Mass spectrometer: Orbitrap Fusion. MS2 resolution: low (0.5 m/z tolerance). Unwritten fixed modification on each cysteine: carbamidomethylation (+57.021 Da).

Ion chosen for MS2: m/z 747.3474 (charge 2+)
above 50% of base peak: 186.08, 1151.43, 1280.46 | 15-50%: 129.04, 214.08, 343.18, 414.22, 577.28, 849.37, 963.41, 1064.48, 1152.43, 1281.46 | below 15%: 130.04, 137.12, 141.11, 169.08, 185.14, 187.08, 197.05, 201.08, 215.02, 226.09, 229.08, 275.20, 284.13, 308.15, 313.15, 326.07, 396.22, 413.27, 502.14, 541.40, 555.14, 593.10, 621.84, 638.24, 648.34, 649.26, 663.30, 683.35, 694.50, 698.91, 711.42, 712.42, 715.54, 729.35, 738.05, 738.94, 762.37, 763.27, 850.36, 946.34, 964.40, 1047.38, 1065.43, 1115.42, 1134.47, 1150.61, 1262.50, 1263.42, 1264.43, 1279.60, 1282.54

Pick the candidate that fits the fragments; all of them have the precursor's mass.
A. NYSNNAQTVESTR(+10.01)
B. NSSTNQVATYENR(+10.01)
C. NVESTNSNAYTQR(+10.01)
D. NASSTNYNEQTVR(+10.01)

C, i.e. NVESTNSNAYTQR(+10.01). Counting the matched b and y ions gives 3 for A, 2 for B, 13 for C and 5 for D.

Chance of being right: 99%
Identified fragments: 185.14 = y1, 186.08 = a2, 197.05 = b2-NH3, 214.08 = b2, 313.15 = y2, 326.07 = b3-NH3, 343.18 = b3, 396.22 = y3-H2O, 413.27 = b4-NH3, 414.22 = y3, 577.28 = y4, 648.34 = y5, 649.26 = y5 13C, 762.37 = y6, 763.27 = y6 13C, 849.37 = y7, 850.36 = y7 13C, 946.34 = y8-NH3, 963.41 = y8, 964.40 = y8 13C, 1047.38 = y9-NH3, 1064.48 = y9, 1065.43 = y9 13C, 1134.47 = y10-NH3, 1151.43 = y10, 1152.43 = y10 13C, 1262.50 = y11-H2O, 1263.42 = y11-H2O 13C, 1280.46 = y11, 1281.46 = y11 13C